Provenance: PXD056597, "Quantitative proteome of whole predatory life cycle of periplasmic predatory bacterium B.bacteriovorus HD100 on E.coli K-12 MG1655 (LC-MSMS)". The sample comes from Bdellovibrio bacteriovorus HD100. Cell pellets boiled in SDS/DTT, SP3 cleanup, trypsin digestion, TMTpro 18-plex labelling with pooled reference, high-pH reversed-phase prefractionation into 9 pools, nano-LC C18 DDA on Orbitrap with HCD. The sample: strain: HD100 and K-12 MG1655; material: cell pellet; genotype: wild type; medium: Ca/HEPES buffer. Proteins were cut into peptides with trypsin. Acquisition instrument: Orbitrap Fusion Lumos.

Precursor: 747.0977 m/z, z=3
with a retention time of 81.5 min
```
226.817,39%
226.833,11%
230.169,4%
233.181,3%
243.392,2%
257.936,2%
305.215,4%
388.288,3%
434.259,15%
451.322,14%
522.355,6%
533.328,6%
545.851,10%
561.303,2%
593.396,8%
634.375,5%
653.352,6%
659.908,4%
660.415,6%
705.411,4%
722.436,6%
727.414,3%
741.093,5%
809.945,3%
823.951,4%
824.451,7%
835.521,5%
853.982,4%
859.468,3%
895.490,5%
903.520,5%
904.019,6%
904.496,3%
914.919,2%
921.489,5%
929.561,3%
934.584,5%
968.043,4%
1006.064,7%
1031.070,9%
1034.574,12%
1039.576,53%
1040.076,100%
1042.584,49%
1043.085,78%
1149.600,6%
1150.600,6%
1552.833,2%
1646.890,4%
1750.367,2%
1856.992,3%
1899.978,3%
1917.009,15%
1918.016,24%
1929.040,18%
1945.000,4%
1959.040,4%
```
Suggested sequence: [TMTpro]-EVTASEIDRVIEAAK[TMTpro] 0.99
Modifications: a TMTpro tag on the N-terminus and a TMTpro tag on K15; Formula: C85[13C]14H169N21[15N]4O32; Share of listed intensity explained: 27%; Bonds covered: 13 of 14; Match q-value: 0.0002; Precursor neutral mass: 2238.271 Da; Order not fixed by the main ion series: S5-E6
Assignments: 305.215 [whole tag], 434.259 [b1], 451.322 [y1], 522.355 [y2], 533.328 [b2], 545.851 [y7²⁺], 593.396 [y3], 634.375 [b3], 653.352 [b9²⁺], 659.908 [y9²⁺], 660.415 [y9²⁺ M+1], 705.411 [b4], 722.436 [y4], 741.093 [parent-H2O³⁺], 823.951 [b12²⁺], 824.451 [b12²⁺ M+1], 835.521 [y5], 853.982 [y13²⁺], 859.468 [b13²⁺], 903.520 [y14²⁺], 904.019 [y14²⁺ M+1], 921.489 [b6], 934.584 [y6], 1034.574 [b7], 1149.600 [b8], 1150.600 [b8 M+1], 1646.890 [b12]